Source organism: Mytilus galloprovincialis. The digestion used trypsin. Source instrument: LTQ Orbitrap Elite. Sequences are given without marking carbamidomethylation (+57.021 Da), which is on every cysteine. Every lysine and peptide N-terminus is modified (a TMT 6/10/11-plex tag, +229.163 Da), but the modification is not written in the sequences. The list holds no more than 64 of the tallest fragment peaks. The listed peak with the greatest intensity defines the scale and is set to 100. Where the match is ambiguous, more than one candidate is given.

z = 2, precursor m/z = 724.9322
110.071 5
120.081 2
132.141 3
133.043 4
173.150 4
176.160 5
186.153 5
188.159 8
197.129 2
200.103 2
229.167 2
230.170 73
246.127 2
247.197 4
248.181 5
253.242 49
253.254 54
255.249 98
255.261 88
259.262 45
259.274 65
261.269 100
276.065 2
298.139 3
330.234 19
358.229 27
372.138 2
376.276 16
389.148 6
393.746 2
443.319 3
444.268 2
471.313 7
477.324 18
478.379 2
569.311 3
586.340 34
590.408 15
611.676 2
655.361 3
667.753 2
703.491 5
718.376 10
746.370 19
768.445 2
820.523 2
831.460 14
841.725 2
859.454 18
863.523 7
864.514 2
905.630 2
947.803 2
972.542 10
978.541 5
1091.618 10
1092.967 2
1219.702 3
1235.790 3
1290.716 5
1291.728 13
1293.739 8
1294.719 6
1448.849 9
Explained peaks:
376.276  y1+
477.324  y2+
590.408  y3+
703.491  y4+
863.523  y5+
978.541  y6+
358.229  b1+
471.313  b2+
586.340  b3+
746.370  b4+
859.454  b5+
972.542  b6+
569.311  b3-NH3+
330.234  a1+
443.319  a2+
718.376  a4+
831.460  a5+
1448.849  precursor+
389.148  int LDC
133.043  imm. C(cam)
230.170  intact tag
Rank 1: QLDCLLTK
Posterior probability: 99%
Alternative assignments: -
Theoretical neutral mass: 1447.8474 Da
Error: +1.7 ppm
Matched intensity: 34%
Backbone bonds with an ion: 7 of 7
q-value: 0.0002
Protein match: glutaminyl-peptide cyclotransferase (MGAL_10B008203, A0A8B6DG82)
Measured neutral mass: 1447.850 Da